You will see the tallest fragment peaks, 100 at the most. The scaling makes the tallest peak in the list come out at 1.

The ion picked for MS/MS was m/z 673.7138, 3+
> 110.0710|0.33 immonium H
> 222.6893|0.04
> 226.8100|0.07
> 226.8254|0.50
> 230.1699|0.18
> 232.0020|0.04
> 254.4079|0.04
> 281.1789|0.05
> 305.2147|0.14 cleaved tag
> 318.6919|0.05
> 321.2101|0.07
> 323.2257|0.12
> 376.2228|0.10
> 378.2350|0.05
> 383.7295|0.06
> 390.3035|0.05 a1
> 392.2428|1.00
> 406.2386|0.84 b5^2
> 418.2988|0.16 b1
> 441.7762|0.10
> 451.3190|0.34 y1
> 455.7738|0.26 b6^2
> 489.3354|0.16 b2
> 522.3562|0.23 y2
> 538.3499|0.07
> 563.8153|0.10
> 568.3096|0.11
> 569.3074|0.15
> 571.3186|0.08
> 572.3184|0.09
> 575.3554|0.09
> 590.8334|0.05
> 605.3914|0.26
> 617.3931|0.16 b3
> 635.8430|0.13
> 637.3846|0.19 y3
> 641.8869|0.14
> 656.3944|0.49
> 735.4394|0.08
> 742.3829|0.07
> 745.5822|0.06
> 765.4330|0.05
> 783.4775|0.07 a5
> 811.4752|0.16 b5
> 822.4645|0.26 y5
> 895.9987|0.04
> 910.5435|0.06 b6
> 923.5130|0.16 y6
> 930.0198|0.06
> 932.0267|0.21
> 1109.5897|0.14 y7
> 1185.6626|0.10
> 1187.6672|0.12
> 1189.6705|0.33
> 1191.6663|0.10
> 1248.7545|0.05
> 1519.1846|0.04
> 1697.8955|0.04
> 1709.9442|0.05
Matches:
* (+304.21)-IAQGHVWTGQDAK(+304.21): 0.99
Modified residues: a TMTpro tag on the N-terminus and a TMTpro tag on K13
Calculated monoisotopic mass: 2018.1195 Da
Cleavages seen: 10 of 12

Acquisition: The protease used was trypsin. Instrument | Orbitrap Fusion Lumos.